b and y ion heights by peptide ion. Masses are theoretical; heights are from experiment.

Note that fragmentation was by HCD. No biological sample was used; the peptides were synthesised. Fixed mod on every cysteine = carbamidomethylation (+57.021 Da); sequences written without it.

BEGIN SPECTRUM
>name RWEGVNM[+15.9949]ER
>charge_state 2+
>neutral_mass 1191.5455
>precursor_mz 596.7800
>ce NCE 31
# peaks
175.119 <100.00> [y1]
472.230 <57.13> [b3]
529.252 <57.13> [b4]
628.320 <42.85> [b5]
721.330 <28.56> [y6]
742.363 <57.13> [b6]
889.398 <14.28> [b7]
1018.441 <28.56> [b8]
1036.452 <42.85> [y8]
END SPECTRUM

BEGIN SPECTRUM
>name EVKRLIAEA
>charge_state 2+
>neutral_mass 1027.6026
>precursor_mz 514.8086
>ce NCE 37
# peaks
219.098 <17.08> [y2]
229.118 <7.32> [b2]
290.135 <9.75> [y3]
400.753 <9.75> [y7^2]
405.763 <7.32> [b7^2]
450.287 <12.19> [y8^2]
470.285 <17.08> [b8^2]
513.314 <24.39> [b4]
626.398 <34.16> [b5]
672.404 <31.71> [y6]
739.482 <48.78> [b6]
800.499 <100.00> [y7]
810.520 <58.54> [b7]
899.567 <7.32> [y8]
939.562 <21.95> [b8]
END SPECTRUM

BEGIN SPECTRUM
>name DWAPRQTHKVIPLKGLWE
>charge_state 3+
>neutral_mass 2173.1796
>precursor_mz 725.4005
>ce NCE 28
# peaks
148.060 <15.00> [y1]
302.114 <10.00> [b2]
334.140 <20.00> [y2]
496.738 <10.00> [b8^2]
560.786 <100.00> [b9^2]
591.866 <10.00> [y10^2]
610.320 <79.98> [b10^2]
632.340 <10.00> [y5]
666.862 <64.99> [b11^2]
771.931 <10.00> [b13^2]
835.978 <10.00> [b14^2]
842.477 <60.01> [y7]
855.411 <5.00> [b7]
901.525 <10.00> [y15^2]
921.031 <25.00> [b16^2]
937.044 <10.00> [y16^2]
955.561 <20.00> [y8]
992.470 <15.00> [b8]
1014.070 <5.00> [b17^2]
1054.630 <15.00> [y9]
END SPECTRUM

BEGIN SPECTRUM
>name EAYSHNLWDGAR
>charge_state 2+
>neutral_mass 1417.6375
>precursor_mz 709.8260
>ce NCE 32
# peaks
175.119 <32.01> [y1]
201.087 <26.00> [b2]
246.156 <2.00> [y2]
303.178 <100.00> [y3]
364.150 <7.00> [b3]
418.204 <27.00> [y4]
451.182 <3.00> [b4]
484.738 <47.00> [y8^2]
528.255 <38.99> [y9^2]
588.241 <9.00> [b5]
604.284 <52.98> [y5]
609.786 <27.00> [y10^2]
645.305 <14.00> [y11^2]
702.284 <14.00> [b6]
717.368 <50.00> [y6]
815.368 <13.00> [b7]
831.411 <93.99> [y7]
968.470 <42.99> [y8]
1001.448 <2.00> [b8]
1055.502 <36.01> [y9]
1116.474 <5.00> [b9]
1218.565 <11.00> [y10]
1244.533 <2.00> [b11]
END SPECTRUM

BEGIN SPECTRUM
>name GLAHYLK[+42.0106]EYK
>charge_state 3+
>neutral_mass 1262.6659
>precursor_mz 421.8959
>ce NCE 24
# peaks
147.113 <3.00> [y1]
171.113 <7.00> [b2]
305.166 <1.00> [y4^2]
310.176 <10.00> [y2]
413.235 <1.00> [b7^2]
439.219 <4.00> [y3]
511.769 <18.99> [y7^2]
542.272 <2.00> [b5]
547.287 <100.00> [y8^2]
603.830 <2.00> [y9^2]
609.324 <11.00> [y4]
655.356 <4.00> [b6]
722.408 <8.00> [y5]
885.472 <34.01> [y6]
END SPECTRUM

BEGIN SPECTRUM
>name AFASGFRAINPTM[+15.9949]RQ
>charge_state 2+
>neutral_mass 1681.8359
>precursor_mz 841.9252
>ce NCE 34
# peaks
147.076 <25.00> [y1]
219.113 <87.50> [b2]
290.150 <37.50> [b3]
303.178 <25.00> [y2]
369.190 <12.50> [b7^2]
648.313 <25.00> [y5]
737.373 <75.00> [b7]
762.356 <12.50> [y6]
768.891 <25.00> [b14^2]
921.494 <25.00> [b9]
1035.537 <100.00> [b10]
1233.637 <25.00> [b12]
END SPECTRUM

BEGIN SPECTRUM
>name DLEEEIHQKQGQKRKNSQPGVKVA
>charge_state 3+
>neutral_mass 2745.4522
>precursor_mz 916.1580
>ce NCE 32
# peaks
189.123 <12.00> [y2]
229.118 <52.01> [b2]
317.218 <79.99> [y3]
358.161 <39.99> [b3]
487.203 <32.00> [b4]
570.361 <44.01> [y6]
616.246 <44.01> [b5]
729.330 <20.00> [b6]
866.389 <28.01> [b7]
899.495 <8.00> [y9]
941.042 <24.00> [y17^2]
981.511 <12.00> [b16^2]
994.448 <16.00> [b8]
1009.572 <72.02> [y18^2]
1025.027 <12.00> [b17^2]
1066.114 <28.01> [y19^2]
1089.057 <88.01> [b18^2]
1166.094 <44.01> [b20^2]
1195.157 <16.00> [y21^2]
1215.628 <100.00> [b21^2]
END SPECTRUM

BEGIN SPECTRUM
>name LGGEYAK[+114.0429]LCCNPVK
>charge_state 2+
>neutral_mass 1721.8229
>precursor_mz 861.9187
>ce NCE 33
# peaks
147.113 <15.00> [y1]
171.113 <11.00> [b2]
228.134 <20.00> [b3]
246.181 <9.00> [y2]
343.234 <45.00> [y3]
357.177 <25.00> [b4]
457.277 <11.00> [y4]
520.240 <4.00> [b5]
566.784 <5.00> [y8^2]
591.277 <9.00> [b6]
602.302 <7.00> [y9^2]
617.308 <28.00> [y5]
683.834 <9.00> [y10^2]
776.866 <6.00> [y12^2]
777.338 <77.98> [y6]
833.415 <18.01> [b7]
890.422 <100.00> [y7]
946.499 <9.00> [b8]
1132.560 <56.01> [y8]
1203.597 <60.99> [y9]
1266.561 <5.00> [b10]
1366.661 <26.00> [y10]
END SPECTRUM

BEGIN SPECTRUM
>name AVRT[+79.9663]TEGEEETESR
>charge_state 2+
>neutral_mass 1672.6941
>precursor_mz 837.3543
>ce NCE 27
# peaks
175.119 <15.00> [y1]
262.151 <100.00> [y2]
327.214 <28.00> [b3]
492.241 <32.01> [y4]
508.228 <46.00> [b4]
621.284 <30.00> [y5]
738.318 <58.01> [b6]
750.326 <22.00> [y6]
752.302 <58.98> [y12^2]
924.382 <23.00> [b8]
936.391 <87.01> [y8]
1053.425 <15.00> [b9]
1065.433 <29.00> [y9]
1166.481 <72.02> [y10]
1182.467 <27.00> [b10]
1412.558 <39.99> [b12]
END SPECTRUM

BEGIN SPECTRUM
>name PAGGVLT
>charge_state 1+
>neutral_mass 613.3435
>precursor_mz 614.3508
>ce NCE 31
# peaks
169.097 <13.00> [b2]
226.119 <14.00> [b3]
233.150 <6.00> [y2]
283.140 <64.99> [b4]
382.208 <100.00> [b5]
446.261 <1.00> [y5]
495.293 <34.01> [b6]
517.298 <1.00> [y6]
END SPECTRUM

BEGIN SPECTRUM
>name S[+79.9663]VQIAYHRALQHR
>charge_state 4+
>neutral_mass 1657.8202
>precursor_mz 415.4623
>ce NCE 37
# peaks
175.119 <50.00> [y1]
306.511 <7.00> [y7^3]
312.178 <12.00> [y2]
360.865 <6.00> [y8^3]
384.544 <4.00> [y9^3]
390.733 <14.00> [y6^2]
440.236 <9.00> [y3]
459.262 <66.02> [y7^2]
540.794 <41.99> [y8^2]
553.320 <8.00> [y4]
576.313 <100.00> [y9^2]
624.358 <26.00> [y5]
632.855 <18.01> [y10^2]
696.884 <4.00> [y11^2]
746.418 <2.00> [y12^2]
END SPECTRUM

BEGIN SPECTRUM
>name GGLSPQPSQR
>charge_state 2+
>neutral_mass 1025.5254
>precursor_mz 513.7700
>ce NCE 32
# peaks
175.119 <3.00> [y1]
228.134 <16.00> [b3]
315.166 <15.00> [b4]
356.690 <28.00> [y6^2]
390.210 <3.00> [y3]
400.206 <9.00> [y7^2]
456.749 <2.00> [y8^2]
487.262 <60.99> [y4]
540.278 <1.00> [b6]
615.321 <10.00> [y5]
712.374 <100.00> [y6]
799.406 <23.00> [y7]
END SPECTRUM

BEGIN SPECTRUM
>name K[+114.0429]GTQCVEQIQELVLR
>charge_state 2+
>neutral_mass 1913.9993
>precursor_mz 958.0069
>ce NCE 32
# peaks
175.119 <22.00> [y1]
288.203 <23.00> [y2]
300.167 <30.00> [b2]
387.271 <25.00> [y3]
401.214 <20.00> [b3]
500.355 <29.00> [y4]
529.273 <15.00> [b4]
629.398 <23.00> [y5]
689.304 <14.00> [b5]
757.457 <62.01> [y6]
788.372 <16.00> [b6]
870.541 <42.99> [y7]
917.415 <11.00> [b7]
998.599 <50.00> [y8]
1045.473 <8.00> [b8]
1127.642 <100.00> [y9]
1158.557 <8.00> [b9]
1226.710 <56.01> [y10]
1286.616 <3.00> [b10]
1386.741 <81.01> [y11]
1415.658 <3.00> [b11]
1514.800 <27.00> [y12]
1528.742 <2.00> [b12]
1615.847 <20.00> [y13]
1672.869 <18.01> [y14]
END SPECTRUM